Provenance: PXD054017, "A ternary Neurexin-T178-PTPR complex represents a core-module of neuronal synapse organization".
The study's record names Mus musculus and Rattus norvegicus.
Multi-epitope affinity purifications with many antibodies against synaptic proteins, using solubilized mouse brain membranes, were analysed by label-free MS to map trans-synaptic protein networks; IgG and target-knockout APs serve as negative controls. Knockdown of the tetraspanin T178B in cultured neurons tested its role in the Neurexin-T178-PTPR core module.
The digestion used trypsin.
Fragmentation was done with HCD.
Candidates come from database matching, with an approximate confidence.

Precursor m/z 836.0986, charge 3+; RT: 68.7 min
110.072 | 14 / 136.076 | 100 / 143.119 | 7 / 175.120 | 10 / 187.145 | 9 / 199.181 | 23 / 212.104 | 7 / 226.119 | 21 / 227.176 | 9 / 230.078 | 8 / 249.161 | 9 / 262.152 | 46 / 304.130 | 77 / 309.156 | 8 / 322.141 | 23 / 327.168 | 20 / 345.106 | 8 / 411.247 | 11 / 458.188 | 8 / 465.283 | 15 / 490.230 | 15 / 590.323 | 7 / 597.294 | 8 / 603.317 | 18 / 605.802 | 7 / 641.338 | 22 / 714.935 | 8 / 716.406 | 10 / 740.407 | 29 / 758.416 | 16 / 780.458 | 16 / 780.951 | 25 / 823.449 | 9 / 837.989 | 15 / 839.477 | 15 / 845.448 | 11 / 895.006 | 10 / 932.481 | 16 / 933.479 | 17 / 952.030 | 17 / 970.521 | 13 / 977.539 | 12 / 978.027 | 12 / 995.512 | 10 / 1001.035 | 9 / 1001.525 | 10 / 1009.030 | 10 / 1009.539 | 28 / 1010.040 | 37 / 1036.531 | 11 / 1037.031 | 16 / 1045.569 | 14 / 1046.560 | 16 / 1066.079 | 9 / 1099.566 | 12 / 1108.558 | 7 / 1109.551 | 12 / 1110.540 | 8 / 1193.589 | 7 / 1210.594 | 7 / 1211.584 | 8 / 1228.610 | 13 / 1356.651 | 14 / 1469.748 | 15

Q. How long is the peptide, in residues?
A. It contains 21 residues.

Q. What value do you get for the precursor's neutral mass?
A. By the relation M = (m/z − 1.00728) × 3, M is 2505.274 Da.

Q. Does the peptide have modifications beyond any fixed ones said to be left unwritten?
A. Negative.

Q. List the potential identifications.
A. GTYLPQTYIIQEEMVVTEHVR, confident

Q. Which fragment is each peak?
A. 110.072 [H immonium], 136.076 [Y immonium], 175.120 [y1], 304.130 [b3-H2O], 309.156 [PQT-H2O internal], 322.141 [b3], 327.168 [PQT internal], 411.247 [y3], 490.230 [PQTY internal], 603.317 [PQTYI internal], 605.802 [y10-H2O++], 641.338 [y5], 716.406 [PQTYII internal], 740.407 [y6], 839.477 [y7], 970.521 [y8], 1036.531 [y17++], 1037.031 [y17++ isotope], 1099.566 [y9], 1210.594 [y10-H2O], 1211.584 [y10-NH3], 1228.610 [y10], 1356.651 [y11], 1469.748 [y12]

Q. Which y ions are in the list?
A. y1, y3, y5, y6, y7, y8, y9, y10, y11, y12 and y17.

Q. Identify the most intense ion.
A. mz=136.076; ion=Y immonium; description=the immonium ion of tyrosine